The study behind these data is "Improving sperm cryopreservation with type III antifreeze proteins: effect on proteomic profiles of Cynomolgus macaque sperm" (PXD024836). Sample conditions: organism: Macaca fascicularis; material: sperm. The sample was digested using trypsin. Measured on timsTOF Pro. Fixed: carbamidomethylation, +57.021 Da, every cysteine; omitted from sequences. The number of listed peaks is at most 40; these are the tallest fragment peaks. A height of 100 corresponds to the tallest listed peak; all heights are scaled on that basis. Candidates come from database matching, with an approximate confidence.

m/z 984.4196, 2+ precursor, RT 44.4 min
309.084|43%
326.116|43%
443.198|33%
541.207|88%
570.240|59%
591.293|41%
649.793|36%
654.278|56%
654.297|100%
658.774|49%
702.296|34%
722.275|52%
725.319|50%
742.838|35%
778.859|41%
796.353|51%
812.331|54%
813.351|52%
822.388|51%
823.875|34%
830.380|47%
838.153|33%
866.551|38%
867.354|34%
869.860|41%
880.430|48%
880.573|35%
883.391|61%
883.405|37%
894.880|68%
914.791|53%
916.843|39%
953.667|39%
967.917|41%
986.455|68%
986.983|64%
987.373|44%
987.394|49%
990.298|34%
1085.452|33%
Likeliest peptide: QTMSHDSQAVASALQSCF
Confidence: about even
Neutral mass: 1966.825 Da
Identified fragments: y2 +CF at 326.116 | y4 +QS at 541.207 | y5 +L at 654.297 | y6 +A at 725.319 | y8 +AS at 883.391 | b10 at 1085.452 | b11-17^2 at 570.240 | b16-17^2 at 813.351